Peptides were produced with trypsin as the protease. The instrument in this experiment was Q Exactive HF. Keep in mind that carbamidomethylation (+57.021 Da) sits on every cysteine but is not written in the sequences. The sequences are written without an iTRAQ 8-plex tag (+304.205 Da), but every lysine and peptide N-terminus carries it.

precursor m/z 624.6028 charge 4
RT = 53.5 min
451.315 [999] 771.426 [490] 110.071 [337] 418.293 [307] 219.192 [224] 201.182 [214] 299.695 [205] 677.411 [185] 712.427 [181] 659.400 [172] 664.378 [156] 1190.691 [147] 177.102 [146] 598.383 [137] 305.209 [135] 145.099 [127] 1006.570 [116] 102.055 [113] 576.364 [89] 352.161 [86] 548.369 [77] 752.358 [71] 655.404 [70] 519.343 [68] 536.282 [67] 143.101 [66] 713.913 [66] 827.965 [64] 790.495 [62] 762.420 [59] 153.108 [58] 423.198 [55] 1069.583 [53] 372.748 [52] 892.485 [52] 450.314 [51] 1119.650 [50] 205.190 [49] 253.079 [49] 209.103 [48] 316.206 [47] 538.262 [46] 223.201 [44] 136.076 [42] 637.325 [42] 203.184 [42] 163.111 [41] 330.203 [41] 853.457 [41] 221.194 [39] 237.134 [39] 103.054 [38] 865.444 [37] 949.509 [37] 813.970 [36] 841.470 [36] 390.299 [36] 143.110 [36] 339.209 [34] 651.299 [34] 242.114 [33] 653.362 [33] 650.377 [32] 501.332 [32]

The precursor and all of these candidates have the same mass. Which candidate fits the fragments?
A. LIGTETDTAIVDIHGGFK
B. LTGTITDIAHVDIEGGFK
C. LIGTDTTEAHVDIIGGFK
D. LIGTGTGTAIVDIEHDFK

B, peptide LTGTITDIAHVDIEGGFK. b and y ions matched: 8 for A, 23 for B, 9 for C and 5 for D.

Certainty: 99%
Fragment annotation: 451.315 = y1; 771.426 = b12++; 110.071 = H immonium; 418.293 = b1; 299.695 = y2++; 677.411 = b4; 712.427 = y4; 659.400 = b4-H2O; 664.378 = b10++; 1190.691 = b9; 598.383 = y2; 305.209 = intact tag; 1006.570 = b7; 102.055 = E immonium; 576.364 = b3; 352.161 = internal-HVD; 548.369 = a3; 655.404 = y3; 519.343 = b2; 713.913 = b11++; 827.965 = b13++; 790.495 = b5; 762.420 = b12-H2O++; 423.198 = internal-AHVD; 1069.583 = y7; 892.485 = b14++; 1119.650 = b8; 209.103 = internal-AH; 853.457 = y13++; 237.134 = internal-HV; 949.509 = b16++; 841.470 = y5; 390.299 = a1; 653.362 = y9++; 501.332 = b2-H2O